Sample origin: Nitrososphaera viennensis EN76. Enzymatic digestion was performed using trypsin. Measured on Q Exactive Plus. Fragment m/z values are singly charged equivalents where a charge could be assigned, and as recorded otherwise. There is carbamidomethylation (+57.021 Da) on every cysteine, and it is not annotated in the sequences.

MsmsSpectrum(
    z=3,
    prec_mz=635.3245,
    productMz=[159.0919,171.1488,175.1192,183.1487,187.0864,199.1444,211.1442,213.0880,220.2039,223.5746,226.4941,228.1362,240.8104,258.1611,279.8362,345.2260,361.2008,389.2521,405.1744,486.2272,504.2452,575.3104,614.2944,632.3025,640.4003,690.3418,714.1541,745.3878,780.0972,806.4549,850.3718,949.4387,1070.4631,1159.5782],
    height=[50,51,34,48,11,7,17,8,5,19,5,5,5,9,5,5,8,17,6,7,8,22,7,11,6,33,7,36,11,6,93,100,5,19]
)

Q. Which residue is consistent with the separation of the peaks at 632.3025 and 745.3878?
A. That is a gap of 113.0853, so it matches leucine or isoleucine (L/I) (residue mass 113.0841).

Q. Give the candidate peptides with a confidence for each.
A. QEFVQLPIVCDADTLR 99%

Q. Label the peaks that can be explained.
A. 175.1192 = y1, 183.1487 = int LP-CO, 211.1442 = int LP, 228.1362 = int VQ, 389.2521 = y3, 405.1744 = b3, 504.2452 = b4, 575.3104 = y5, 614.2944 = b5-H2O, 632.3025 = b5, 690.3418 = y6, 745.3878 = b6, 850.3718 = y7, 949.4387 = y8, 1159.5782 = y10

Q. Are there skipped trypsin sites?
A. None present.